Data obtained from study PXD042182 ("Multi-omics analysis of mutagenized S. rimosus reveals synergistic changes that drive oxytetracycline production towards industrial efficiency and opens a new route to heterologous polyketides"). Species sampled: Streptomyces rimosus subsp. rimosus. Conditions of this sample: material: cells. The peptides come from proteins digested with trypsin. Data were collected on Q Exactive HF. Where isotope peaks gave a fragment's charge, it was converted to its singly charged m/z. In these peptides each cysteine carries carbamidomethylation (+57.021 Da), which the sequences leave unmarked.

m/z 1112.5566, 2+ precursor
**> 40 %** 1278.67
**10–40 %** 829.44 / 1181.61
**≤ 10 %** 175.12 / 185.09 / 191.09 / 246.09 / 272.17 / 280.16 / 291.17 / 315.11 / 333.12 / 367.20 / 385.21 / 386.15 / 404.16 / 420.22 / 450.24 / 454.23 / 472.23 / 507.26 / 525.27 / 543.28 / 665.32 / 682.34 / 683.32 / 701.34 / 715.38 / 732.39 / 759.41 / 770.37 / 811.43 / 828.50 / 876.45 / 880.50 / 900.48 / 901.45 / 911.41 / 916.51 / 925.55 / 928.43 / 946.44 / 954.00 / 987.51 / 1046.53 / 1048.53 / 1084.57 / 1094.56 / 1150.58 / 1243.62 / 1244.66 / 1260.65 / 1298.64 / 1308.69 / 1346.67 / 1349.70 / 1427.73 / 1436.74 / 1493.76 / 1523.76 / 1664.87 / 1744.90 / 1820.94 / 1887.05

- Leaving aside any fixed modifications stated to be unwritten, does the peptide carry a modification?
  Negative.

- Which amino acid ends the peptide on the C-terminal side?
  Lysine [K].

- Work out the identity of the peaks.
  291.17 (y3 +SGK), 732.39 (y8), 829.44 (y9 +P), 900.48 (y10 +A), 987.51 (y11 +S), 1084.57 (y12 +P), 1181.61 (y13 +P), 1278.67 (y14 +P), 1349.70 (y15 +A), 1436.74 (y16 +S), 1523.76 (y17 +S), 1820.94 (y20 +PSI), 246.09 (b2 +MN), 333.12 (b3 +S), 404.16 (b4 +A), 946.44 (b10), 811.43 (y9-H2O), 1260.65 (y14-H2O), 315.11 (b3-H2O), 386.15 (b4-H2O), 683.32 (b7-H2O), 928.43 (b10-H2O), 185.09 (internal PS), 385.21 (internal PSIS), 450.24 (internal PPPSA), 543.28 (internal PSISSA)

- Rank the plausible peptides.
  MNSAPSISSAPPPSAPPASSVSGK
Confidence in the match: strong, 90%